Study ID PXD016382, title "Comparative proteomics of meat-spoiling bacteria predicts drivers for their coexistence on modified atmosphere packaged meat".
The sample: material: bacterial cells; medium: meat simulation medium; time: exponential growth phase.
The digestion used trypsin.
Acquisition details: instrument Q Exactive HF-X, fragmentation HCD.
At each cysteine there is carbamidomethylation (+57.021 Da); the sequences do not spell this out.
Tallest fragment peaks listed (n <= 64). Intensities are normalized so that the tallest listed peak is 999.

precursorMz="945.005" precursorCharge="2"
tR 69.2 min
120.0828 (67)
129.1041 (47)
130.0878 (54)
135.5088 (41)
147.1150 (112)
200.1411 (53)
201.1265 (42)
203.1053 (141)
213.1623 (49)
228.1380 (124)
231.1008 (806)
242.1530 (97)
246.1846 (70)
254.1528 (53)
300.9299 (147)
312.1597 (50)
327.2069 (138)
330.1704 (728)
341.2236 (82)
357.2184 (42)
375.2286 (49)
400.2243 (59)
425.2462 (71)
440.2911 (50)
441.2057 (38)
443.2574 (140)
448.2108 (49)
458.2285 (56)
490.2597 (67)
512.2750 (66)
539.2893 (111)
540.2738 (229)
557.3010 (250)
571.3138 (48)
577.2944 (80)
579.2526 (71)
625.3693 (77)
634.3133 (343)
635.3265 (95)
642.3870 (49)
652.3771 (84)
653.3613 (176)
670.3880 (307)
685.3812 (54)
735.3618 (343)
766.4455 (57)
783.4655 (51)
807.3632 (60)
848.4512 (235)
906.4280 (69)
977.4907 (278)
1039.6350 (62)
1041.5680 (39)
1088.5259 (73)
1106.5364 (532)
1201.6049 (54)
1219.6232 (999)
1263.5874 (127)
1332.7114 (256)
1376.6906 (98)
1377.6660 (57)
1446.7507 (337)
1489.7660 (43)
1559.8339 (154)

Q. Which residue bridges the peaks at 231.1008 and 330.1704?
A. Gap 99.0696: valine (V), residue mass 99.0684.

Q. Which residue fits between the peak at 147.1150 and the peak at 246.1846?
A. The match is valine (V): gap 99.0696, residue mass 99.0684.

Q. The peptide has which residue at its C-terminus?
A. Lysine (K)

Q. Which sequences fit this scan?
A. TEVLNILEELTGSDEVK, 99%

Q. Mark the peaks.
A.
147.12,y1
246.18,y2
375.23,y3
490.26,y4
577.29,y5
634.31,y6
735.36,y7
848.45,y8
977.49,y9
1106.54,y10
1219.62,y11
1332.71,y12
1446.75,y13
1559.83,y14
231.10,b2
330.17,b3
443.26,b4
557.30,b5
670.39,b6
783.47,b7
1041.57,b9
129.10,y1-H2O
130.09,y1-NH3
357.22,y3-H2O
1088.53,y10-H2O
1201.60,y11-H2O
312.16,b3-H2O
425.25,b4-H2O
539.29,b5-H2O
540.27,b5-NH3
652.38,b6-H2O
653.36,b6-NH3
766.45,b7-NH3
203.11,a2
642.39,a6
200.14,LN-CO internal
213.16,VL internal
228.14,LN internal
327.21,VLN internal
341.22,LNI internal
440.29,VLNI internal
Another precursor seems to contribute: ASIQLLDEIVEVMGDEK [z=2] - b4 400.22, y4 448.21, y5 579.25, y7 807.36, y11 1263.59, y13 1489.77